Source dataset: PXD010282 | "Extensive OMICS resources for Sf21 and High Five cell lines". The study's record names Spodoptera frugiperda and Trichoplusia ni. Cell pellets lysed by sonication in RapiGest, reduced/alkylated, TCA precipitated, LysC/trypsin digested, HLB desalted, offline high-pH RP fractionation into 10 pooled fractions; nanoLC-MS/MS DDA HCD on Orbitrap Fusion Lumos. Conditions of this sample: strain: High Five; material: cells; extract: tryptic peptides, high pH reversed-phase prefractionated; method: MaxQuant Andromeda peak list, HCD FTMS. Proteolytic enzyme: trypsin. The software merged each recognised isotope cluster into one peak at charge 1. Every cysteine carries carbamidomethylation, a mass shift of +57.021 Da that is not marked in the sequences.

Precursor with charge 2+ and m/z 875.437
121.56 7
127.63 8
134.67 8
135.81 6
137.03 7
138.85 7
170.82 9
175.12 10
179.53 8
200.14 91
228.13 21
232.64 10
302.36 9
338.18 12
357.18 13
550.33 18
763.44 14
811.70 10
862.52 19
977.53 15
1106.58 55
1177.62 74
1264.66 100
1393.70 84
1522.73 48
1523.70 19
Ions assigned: 175.12 (y1 +R); 338.18 (y2 +Y); 550.33 (y4 +LV); 763.44 (y6 +NV); 862.52 (y7 +V); 977.53 (y8 +D); 1106.58 (y9 +E); 1177.62 (y10 +A); 1264.66 (y11 +S); 1393.70 (y12 +E); 1522.73 (y13 +E); 228.13 (b2 +NI); 357.18 (b3 +E); 200.14 (a2)
Peptide: NIEESAEDVNVLVYR [firm, 99%]
Chemical formula: C75H120N20O28
Backbone bonds with an ion: 11 of 14
Source protein: Heat shock 70 kDa protein 14 (LOC113505648, A0A7E5WVR9)
Organism: Trichoplusia ni
Observed mass: 1748.859 Da
Termini: one end was not made by the enzyme
Residues whose order the peaks leave open: N1-I2, N10-V11, L12-V13